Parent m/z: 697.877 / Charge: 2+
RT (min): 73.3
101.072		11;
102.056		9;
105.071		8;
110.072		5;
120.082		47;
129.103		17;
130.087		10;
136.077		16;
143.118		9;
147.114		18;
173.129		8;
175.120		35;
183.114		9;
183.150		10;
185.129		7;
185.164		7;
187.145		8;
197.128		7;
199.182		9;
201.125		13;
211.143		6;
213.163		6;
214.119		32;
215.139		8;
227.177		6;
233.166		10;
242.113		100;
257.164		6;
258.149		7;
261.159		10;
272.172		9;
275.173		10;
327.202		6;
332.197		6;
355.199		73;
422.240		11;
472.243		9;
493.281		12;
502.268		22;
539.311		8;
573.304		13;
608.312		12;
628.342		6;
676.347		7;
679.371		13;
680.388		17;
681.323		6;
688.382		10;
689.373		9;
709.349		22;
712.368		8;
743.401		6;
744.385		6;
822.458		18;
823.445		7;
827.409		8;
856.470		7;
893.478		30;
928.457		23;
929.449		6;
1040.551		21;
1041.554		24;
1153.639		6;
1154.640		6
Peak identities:
101.072	imm. Q
120.082	imm. F
129.103	y1-H2O+
130.087	y1-NH3+
147.114	y1+
185.129	int AI
185.164	int VL-CO
187.145	int IT-CO
197.128	int IT-H2O
213.163	int VL
214.119	a3+
215.139	int IT
233.166	int LF-CO
242.113	b3+
257.164	y2-H2O+
258.149	y2-NH3+
261.159	int LF
275.173	y2+
327.202	a4+
332.197	int LFA
355.199	b4+
422.240	y3+
493.281	y4+
502.268	b5+
573.304	b6+
608.312	y5+
689.373	parent-NH3++
709.349	y6+
893.478	y8+
1040.551	y9+
1041.554	y9+ isotope
1153.639	y10+
1154.640	y10+ isotope
Suggested sequence: (fo)-GGVLFAITDAFQK (0.90)
PTMs: formylation on the N-terminus | Formula: C65H99N15O19 | Calculated mass: 1393.7242 Da | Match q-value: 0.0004 | Protein: Collagen alpha-1(XV) chain (COL15A1, P39059) | Species: Homo sapiens | Measured neutral mass: 1393.739 Da | Residues the ladder does not order: G1-V3

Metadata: Biological source: Homo sapiens. Digestion was done with trypsin. Precursors were fragmented using HCD; instrument: Q Exactive HF.